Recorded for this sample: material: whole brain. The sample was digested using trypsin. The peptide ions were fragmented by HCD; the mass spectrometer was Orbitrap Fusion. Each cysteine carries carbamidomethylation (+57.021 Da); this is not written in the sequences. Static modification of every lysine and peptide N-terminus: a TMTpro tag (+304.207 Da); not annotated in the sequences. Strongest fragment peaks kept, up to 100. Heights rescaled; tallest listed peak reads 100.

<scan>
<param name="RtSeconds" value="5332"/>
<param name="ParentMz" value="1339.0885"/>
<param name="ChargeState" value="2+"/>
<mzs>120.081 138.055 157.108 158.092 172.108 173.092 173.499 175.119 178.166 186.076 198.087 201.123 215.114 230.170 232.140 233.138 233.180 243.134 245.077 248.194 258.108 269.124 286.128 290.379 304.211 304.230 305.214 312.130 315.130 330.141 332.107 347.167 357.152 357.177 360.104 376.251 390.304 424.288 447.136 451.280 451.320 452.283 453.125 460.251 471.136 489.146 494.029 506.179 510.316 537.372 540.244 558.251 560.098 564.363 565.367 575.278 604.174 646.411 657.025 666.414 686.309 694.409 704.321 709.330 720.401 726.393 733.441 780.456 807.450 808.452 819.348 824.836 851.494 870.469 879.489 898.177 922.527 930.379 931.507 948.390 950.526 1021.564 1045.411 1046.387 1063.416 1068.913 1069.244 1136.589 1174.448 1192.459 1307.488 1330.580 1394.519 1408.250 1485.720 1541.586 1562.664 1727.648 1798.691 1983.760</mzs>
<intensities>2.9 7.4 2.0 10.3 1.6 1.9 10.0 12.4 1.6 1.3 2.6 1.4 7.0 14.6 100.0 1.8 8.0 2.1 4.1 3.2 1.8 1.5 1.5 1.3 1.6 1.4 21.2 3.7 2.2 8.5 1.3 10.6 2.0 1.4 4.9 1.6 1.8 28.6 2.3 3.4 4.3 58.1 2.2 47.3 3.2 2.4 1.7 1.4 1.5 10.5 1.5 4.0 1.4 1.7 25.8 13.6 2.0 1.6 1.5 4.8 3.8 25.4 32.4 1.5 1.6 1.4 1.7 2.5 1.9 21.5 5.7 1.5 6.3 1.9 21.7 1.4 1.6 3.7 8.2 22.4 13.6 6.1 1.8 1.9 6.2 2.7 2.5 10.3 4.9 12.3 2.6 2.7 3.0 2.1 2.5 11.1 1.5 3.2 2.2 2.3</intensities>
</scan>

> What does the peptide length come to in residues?
It has 21 residues.

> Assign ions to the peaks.
175.119 (y(1)), 232.140 (y(2)), 347.167 (y(3)), 460.251 (y(4)), 575.278 (y(5)), 704.321 (y(6)), 819.348 (y(7)), 948.390 (y(8)), 1063.416 (y(9)), 1192.459 (y(10)), 1307.488 (y(11)), 1394.519 (y(12)), 1541.586 (y(13)), 1727.648 (y(15)), 1798.691 (y(16)), 1983.760 (y(18)), 452.283 (b(1)), 565.367 (b(2)), 694.409 (b(3)), 808.452 (b(4)), 879.489 (b(5)), 950.526 (b(6)), 1021.564 (b(7)), 1136.589 (b(8)), 1485.720 (b(11)), 157.108 (y(1)-H2O), 158.092 (y(1)-NH3), 215.114 (y(2)-NH3), 330.141 (y(3)-NH3), 558.251 (y(5)-NH3), 686.309 (y(6)-H2O), 930.379 (y(8)-H2O), 1045.411 (y(9)-H2O), 1046.387 (y(9)-NH3), 1174.448 (y(10)-H2O), 424.288 (a(1)), 537.372 (a(2)), 666.414 (a(3)), 780.456 (a(4)), 851.494 (a(5)), 922.527 (a(6)), 1330.580 (prec-NH3++), 243.134 (int. LE), 245.077 (int. DE), 258.108 (int. AAD), 315.130 (int. ENA), 332.107 (int. SDE), 357.177 (int. LEN), 360.104 (int. DED), 447.136 (int. SDED), 489.146 (int. DEDE), 120.081 (F immonium), 305.214 (intact tag)

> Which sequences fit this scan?
- FLENAAADFSDEDEDEDIDGR	99%

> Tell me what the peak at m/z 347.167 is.
Ion y(3) is the peak at m/z 347.167: the last 3 residues (DGR), charge 1+.

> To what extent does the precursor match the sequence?
The theoretical value, m/z 1339.0891, yields a relative error of -0.4 ppm.

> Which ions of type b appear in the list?
b1, b2, b3, b4, b5, b6, b7, b8 and b11.